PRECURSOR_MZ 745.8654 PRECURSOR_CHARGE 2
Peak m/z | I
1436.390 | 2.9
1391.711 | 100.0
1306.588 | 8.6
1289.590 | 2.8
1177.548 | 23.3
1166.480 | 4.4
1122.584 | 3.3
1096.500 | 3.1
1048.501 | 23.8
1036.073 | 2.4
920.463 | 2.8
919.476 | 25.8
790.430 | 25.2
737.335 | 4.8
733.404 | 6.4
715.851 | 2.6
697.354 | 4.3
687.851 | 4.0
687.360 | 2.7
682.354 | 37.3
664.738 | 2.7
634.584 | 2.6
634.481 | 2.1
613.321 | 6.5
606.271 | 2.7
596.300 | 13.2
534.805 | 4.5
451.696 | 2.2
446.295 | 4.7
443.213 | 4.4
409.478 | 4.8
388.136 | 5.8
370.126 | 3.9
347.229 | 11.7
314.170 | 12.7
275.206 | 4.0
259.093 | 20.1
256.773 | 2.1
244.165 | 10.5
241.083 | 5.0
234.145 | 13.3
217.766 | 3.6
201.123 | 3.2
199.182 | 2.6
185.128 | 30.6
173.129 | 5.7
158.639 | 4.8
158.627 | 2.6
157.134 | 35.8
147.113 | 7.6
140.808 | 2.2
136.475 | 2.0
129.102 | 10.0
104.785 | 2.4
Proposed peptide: ALEEEEGGTEVLSK
Certainty: confident
Next best: none found
PTMs: none; Explained intensity: 54%; Protein: tRNA-dihydrouridine(16/17) synthase [NAD(P)(+)]-like (DUS1L, Q6P1R4); Neutral mass: 1489.716 Da; Order not fixed by the main ion series: A1-L2, G8-E10
Fragment assignments:
| m/z | ion |
|---|---|
| 129.10 | y1-H2O+ |
| 147.11 | y1+ |
| 157.13 | a2+ |
| 173.13 | internal LS-CO |
| 185.13 | b2+ |
| 201.12 | internal LS |
| 234.15 | y2+ |
| 241.08 | internal EE-H2O |
| 259.09 | internal EE |
| 314.17 | b3+ |
| 347.23 | y3+ |
| 370.13 | internal EEE-H2O |
| 388.14 | internal EEE |
| 443.21 | b4+ |
| 446.30 | y4+ |
| 733.40 | y7+ |
| 790.43 | y8+ |
| 919.48 | y9+ |
| 1048.50 | y10+ |
| 1177.55 | y11+ |
| 1289.59 | y12-NH3+ |
| 1306.59 | y12+ |

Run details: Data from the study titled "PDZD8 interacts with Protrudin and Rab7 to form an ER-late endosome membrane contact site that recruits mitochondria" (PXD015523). Species: Homo sapiens. Recorded for this sample: strain: HCT116; material: cells; treatment: DSP crosslinking; extract: immunoprecipitation, on-bead tryptic digest. Digestion of the proteins employed trypsin. The peptides were measured on Q Exactive Plus. Note that fragments of known charge are reported as if singly charged.